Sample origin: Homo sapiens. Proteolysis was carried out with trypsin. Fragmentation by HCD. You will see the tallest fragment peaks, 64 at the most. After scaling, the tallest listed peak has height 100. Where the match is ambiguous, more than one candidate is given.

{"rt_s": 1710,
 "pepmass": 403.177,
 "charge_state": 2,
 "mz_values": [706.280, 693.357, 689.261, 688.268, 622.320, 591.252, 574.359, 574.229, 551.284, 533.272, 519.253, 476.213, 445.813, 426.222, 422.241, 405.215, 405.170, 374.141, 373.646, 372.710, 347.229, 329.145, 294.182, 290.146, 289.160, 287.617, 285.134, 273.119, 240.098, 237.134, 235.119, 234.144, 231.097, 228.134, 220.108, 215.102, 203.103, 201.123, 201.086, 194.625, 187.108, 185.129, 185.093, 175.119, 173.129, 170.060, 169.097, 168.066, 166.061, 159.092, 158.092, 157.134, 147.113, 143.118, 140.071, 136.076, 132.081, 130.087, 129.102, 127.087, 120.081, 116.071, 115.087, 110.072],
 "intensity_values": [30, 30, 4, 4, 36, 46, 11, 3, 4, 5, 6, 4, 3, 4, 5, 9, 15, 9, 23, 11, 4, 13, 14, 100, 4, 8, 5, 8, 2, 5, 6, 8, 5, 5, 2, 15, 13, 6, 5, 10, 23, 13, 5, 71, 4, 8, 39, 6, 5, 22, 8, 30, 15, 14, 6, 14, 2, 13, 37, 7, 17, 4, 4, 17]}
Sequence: VDWDDR
ID confidence: very high, 99%
Could also be: none
PTMs: none
Formula: C34H48N10O13
Matched intensity: 40%
From protein: Sodium/potassium-transporting ATPase subunit alpha-1 (ATP1A1, P05023)
Location: 888-893
Protein's organism: Homo sapiens
Fragment matches: 158.092 is y1-NH3, 159.092 is imm W, 175.119 is y1, 187.108 is a2, 215.102 is b2, 273.119 is y2-NH3, 287.617 is y4-NH3^2, 290.146 is y2, 405.170 is y3, 574.229 is y4-NH3, 591.252 is y4, 688.268 is y5-H2O, 706.280 is y5